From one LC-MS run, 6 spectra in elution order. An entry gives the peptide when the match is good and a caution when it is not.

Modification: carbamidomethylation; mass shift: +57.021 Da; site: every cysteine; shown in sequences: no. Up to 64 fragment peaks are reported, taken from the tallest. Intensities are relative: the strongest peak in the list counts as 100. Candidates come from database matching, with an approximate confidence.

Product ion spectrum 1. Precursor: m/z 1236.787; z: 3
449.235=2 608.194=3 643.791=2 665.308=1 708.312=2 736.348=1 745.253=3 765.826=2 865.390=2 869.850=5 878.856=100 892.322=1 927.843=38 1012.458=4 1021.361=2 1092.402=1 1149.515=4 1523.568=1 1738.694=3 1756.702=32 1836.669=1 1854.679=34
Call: none found
Measured neutral mass: 3707.339 Da

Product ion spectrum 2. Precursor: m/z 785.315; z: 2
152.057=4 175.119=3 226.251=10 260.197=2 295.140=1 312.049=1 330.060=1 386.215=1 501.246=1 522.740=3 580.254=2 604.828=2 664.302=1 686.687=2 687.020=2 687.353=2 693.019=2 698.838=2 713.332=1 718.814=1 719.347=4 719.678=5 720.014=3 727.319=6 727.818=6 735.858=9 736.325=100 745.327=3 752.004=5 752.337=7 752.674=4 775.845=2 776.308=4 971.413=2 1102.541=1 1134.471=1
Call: GSVS(+79.97)DREEEYYR
Estimated confidence: highly likely
Other candidates: n/a
Intensity explained: 57%; Bonds covered: 4 of 11; Measured neutral mass: 1568.615 Da
Fragment annotation:
152.057=4[unknown] 175.119=3[y1] 226.251=10[unknown] 260.197=2[unknown] 295.140=1[unknown] 312.049=1[unknown] 330.060=1[unknown] 386.215=1[unknown] 501.246=1[y3] 522.740=3[y7++] 580.254=2[y8++] 604.828=2[unknown] 664.302=1[y10-H3PO4++] 686.687=2[unknown] 687.020=2[unknown] 687.353=2[unknown] 693.019=2[unknown] 698.838=2[unknown] 713.332=1[b7-H3PO4] 718.814=1[unknown] 719.347=4[unknown] 719.678=5[unknown] 720.014=3[unknown] 727.319=6[unknown] 727.818=6[unknown] 735.858=9[unknown] 736.325=100[p-H3PO4++] 745.327=3[unknown] 752.004=5[unknown] 752.337=7[unknown] 752.674=4[unknown] 775.845=2[unknown] 776.308=4[p-H2O++] 971.413=2[b9-H3PO4] 1102.541=1[unknown] 1134.471=1[b10-H3PO4]

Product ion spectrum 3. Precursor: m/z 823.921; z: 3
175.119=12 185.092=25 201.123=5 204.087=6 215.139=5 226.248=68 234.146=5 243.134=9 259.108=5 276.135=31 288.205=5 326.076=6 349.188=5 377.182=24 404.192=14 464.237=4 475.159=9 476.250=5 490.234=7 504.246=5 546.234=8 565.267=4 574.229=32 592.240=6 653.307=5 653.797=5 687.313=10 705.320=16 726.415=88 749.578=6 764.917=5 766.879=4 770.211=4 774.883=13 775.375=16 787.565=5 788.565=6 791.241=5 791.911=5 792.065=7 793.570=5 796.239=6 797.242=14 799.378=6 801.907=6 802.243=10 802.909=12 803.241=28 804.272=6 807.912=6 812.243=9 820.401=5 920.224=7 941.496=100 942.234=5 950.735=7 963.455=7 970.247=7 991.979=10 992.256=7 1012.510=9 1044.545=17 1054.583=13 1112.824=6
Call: no reliable match
Measured neutral mass: 2468.741 Da

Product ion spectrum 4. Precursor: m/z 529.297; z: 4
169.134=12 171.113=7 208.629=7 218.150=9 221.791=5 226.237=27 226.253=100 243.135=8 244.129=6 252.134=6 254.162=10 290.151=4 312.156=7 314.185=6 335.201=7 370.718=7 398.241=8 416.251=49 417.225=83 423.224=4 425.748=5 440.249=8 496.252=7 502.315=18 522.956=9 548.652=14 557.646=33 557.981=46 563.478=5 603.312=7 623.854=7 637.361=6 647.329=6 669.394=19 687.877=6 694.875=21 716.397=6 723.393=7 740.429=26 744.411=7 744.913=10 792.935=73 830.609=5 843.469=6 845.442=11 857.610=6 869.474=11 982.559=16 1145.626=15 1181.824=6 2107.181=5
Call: SIAAAALAAVRNATVTAAAASSR
Estimated confidence: less likely
Other candidates: n/a
Measured neutral mass: 2113.159 Da
Fragment annotation:
169.134=12[unknown] 171.113=7[unknown] 208.629=7[unknown] 218.150=9[unknown] 221.791=5[unknown] 226.237=27[unknown] 226.253=100[unknown] 243.135=8[unknown] 244.129=6[unknown] 252.134=6[unknown] 254.162=10[unknown] 290.151=4[unknown] 312.156=7[unknown] 314.185=6[unknown] 335.201=7[unknown] 370.718=7[unknown] 398.241=8[unknown] 416.251=49[unknown] 417.225=83[y9++] 423.224=4[unknown] 425.748=5[unknown] 440.249=8[unknown] 496.252=7[unknown] 502.315=18[unknown] 522.956=9[unknown] 548.652=14[unknown] 557.646=33[unknown] 557.981=46[unknown] 563.478=5[unknown] 603.312=7[unknown] 623.854=7[unknown] 637.361=6[unknown] 647.329=6[unknown] 669.394=19[b8] 687.877=6[y14++] 694.875=21[unknown] 716.397=6[unknown] 723.393=7[y15++] 740.429=26[b9] 744.411=7[unknown] 744.913=10[unknown] 792.935=73[unknown] 830.609=5[unknown] 843.469=6[unknown] 845.442=11[unknown] 857.610=6[unknown] 869.474=11[unknown] 982.559=16[unknown] 1145.626=15[unknown] 1181.824=6[unknown] 2107.181=5[unknown]

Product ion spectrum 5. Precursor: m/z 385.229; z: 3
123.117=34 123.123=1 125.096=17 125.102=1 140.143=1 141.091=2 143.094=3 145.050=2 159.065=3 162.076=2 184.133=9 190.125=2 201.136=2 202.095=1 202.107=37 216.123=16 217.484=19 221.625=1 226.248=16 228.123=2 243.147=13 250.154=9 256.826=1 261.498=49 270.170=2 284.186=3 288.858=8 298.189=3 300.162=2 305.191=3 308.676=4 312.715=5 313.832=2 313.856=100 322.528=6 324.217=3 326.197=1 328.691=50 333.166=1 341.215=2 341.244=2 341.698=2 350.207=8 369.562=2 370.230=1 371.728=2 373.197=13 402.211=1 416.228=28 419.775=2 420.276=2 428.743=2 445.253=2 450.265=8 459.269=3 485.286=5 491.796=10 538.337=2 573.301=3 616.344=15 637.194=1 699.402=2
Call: none found
Measured neutral mass: 1152.665 Da

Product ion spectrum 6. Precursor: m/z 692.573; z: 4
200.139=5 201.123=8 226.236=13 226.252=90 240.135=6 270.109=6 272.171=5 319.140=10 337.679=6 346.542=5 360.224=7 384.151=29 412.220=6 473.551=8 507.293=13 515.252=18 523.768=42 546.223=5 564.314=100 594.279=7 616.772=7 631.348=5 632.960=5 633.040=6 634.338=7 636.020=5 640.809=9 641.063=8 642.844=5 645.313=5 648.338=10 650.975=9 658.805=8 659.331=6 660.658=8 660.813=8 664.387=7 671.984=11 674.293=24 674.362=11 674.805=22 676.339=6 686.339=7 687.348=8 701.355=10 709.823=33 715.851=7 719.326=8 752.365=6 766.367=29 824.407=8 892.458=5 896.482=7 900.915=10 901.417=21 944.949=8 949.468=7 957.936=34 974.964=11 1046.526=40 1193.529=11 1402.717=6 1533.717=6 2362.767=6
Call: no peptide assigned
Measured neutral mass: 2766.263 Da

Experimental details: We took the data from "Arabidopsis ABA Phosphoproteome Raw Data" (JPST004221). The sample was prepared from Arabidopsis thaliana. Phosphopeptides enriched by HAMMOC (hydroxy acid-modified metal oxide chromatography); label-free quantification by data-dependent acquisition on a Q Exactive. The sample: strain: Col-0; genotype: wild type; material: shoot; treatment: abscisic acid (ABA); dose: 50 µM; time: 90 min; extract: phosphopeptide enrichment (HAMMOC). enzyme=trypsin. Fragmentation was carried out by HCD, with Q Exactive as the instrument.